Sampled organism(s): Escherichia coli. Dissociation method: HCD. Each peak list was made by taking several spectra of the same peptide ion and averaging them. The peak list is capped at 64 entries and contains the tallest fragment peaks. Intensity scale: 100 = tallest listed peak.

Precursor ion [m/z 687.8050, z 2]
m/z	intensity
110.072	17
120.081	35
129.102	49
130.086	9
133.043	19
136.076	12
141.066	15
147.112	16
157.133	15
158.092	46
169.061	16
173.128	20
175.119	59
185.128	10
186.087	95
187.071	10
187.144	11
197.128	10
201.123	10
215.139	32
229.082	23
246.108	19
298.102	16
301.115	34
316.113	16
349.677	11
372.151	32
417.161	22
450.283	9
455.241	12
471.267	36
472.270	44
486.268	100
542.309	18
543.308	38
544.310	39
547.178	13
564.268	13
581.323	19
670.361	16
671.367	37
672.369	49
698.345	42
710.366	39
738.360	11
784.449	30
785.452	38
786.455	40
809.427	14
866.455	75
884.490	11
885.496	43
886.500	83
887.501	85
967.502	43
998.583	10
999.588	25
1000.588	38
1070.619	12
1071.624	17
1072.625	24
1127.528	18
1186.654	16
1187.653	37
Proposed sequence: [Carboxymethyl]-STC[Carboxymethyl]TGVEMFRK
Confidence: 99%
PTMs: carboxymethylation on the N-terminus and carboxymethylation on C3 | Calculated monoisotopic mass: 1373.5955 Da
Annotation: y7 at 866.46; y1-H2O at 129.10; y8 at 967.50; y5 at 710.37; immonium F at 120.08; b2-H2O at 229.08; y4 at 581.32; y1 at 147.11; y6 at 809.43; y3 at 450.28; y1-NH3 at 130.09